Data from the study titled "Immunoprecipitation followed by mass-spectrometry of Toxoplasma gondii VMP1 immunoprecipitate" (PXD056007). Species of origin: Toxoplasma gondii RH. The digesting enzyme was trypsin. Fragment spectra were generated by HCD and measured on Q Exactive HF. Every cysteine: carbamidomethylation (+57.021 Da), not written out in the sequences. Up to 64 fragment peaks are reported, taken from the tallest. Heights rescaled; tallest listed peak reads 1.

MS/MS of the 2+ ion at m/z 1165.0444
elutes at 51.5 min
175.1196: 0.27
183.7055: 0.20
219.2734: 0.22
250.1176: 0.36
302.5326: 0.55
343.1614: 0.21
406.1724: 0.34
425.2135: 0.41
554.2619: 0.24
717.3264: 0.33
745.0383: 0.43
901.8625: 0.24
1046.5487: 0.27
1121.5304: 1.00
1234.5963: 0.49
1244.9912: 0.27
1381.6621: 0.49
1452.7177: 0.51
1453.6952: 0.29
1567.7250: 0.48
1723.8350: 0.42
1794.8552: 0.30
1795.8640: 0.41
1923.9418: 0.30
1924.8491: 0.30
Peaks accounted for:
175.1196: y1
425.2135: y3
554.2619: y4
717.3264: y5
1121.5304: y9
1234.5963: y10
1381.6621: y11
1452.7177: y12
1567.7250: y13
1723.8350: y14
1794.8552: y15
1923.9418: y16
406.1724: b3
250.1176: a2
343.1614: int(AK(fo)D)
1795.8640: y15 M+1
Sequences that fit:
#1 NYQEAK(fo)DAFLGSFLYEYSR [probable]
Formula: C107H149N25O34
Precursor error: +1.9 ppm
Explained intensity: 70%
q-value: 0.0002
Protein: Albumin (ALB, P02769)
Protein positions: 341-359